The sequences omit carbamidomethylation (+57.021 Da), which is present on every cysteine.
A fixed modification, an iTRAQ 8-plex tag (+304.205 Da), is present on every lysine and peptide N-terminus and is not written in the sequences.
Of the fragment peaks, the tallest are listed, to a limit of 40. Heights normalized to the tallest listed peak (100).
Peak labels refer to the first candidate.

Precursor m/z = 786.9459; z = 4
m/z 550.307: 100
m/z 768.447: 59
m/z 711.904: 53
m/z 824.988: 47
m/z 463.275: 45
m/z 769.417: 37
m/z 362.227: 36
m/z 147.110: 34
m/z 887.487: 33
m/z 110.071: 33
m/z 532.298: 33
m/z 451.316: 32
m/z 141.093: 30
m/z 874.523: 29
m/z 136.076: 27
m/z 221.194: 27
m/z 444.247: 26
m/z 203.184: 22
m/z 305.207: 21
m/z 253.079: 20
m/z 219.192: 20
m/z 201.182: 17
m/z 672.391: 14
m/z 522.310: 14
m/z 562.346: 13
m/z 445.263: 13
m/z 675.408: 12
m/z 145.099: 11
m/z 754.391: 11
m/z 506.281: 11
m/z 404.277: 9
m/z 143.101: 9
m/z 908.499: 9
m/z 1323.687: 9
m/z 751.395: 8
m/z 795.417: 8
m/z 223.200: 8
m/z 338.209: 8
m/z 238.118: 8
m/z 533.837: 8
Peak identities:
y1 +K 451.316
y3 +SH 675.408
y3(2+) 338.209
y5 +PD 887.487
y5(2+) 444.247
b4(2+) 533.837
b5(2+) +G 562.346
b8(2+) +PSD 711.904
b9(2+) +L 768.447
b10(2+) +I 824.988
b11(2+) +V 874.523
H immonium 110.071
Y immonium 136.076
Shortlist:
1. SKLEGPSDLIVYFSLPDSHK (fairly confident)
PTMs: only the fixed ones; Chemical formula: C123[13C]21H230N33[15N]3O41; Theoretical neutral mass: 3143.7635 Da; Precursor error: -2.9 ppm; Share of listed intensity explained: 39%; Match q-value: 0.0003; Protein's organism: Penaeus vannamei; Neutral mass: 3143.754 Da; Stretches of unproven order: S1-E4, P6-D8, Y12-L15, P16-D17, S18-H19

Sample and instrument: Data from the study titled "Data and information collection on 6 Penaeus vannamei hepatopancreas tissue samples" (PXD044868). Biological source: Penaeus vannamei. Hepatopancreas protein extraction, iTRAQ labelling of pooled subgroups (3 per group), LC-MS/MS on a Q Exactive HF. Sample details: material: hepatopancreas; treatment: white spot syndrome virus infection; time: 12 h post infection. Protease: trypsin. Instrument of acquisition: Q Exactive HF.